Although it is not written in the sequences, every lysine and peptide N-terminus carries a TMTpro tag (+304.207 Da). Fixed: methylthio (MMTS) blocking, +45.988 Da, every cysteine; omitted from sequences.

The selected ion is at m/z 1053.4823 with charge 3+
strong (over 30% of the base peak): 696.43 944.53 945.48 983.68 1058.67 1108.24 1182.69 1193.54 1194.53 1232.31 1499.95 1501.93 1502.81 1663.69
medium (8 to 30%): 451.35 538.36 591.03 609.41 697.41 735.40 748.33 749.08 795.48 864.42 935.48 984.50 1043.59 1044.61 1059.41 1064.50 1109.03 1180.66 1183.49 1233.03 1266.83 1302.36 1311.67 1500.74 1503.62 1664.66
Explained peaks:
* 451.35 = y1
* 538.36 = y2
* 609.41 = y3
* 696.43 = y4
* 795.48 = y5
* 944.53 = y6
* 1043.59 = y7
* 1180.66 = y8
* 591.03 = y8++
* 748.33 = y11++
* 983.68 = y15++
* 735.40 = b4
* 864.42 = b5
* 935.48 = b6
* 1064.50 = b7
* 1193.54 = b8
* 1663.69 = b12
* 1058.67 = b16++
* 1108.24 = b17++
* 1182.69 = b18++
* 1232.31 = b19++
* 697.41 = y4 13C
* 945.48 = y6 13C
* 1044.61 = y7 13C
* 1194.53 = b8 13C
* 1664.66 = b12 13C
Proposed peptides:
  AETEEAEEPEEDGEEHVCVSASK | very strong, 99%
Modifications: only the fixed ones | Molecular formula: C117[13C]14H206N28[15N]4O53S2 | Precursor mass error: +1.6 ppm | Backbone bonds with an ion: 14 of 22 | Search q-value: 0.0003 | Species: Homo sapiens | Neutral mass: 3157.425 Da

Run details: Organism(s): Homo sapiens. Experimental condition: strain: neuroblastoma cell line expressing inducible ALK-BirA*; material: cells; extract: streptavidin pull-down of biotinylated proteins. The proteins underwent trypsin digestion. Acquisition: CID on Orbitrap Fusion Lumos. Expect fragment mass errors of up to 0.5 m/z.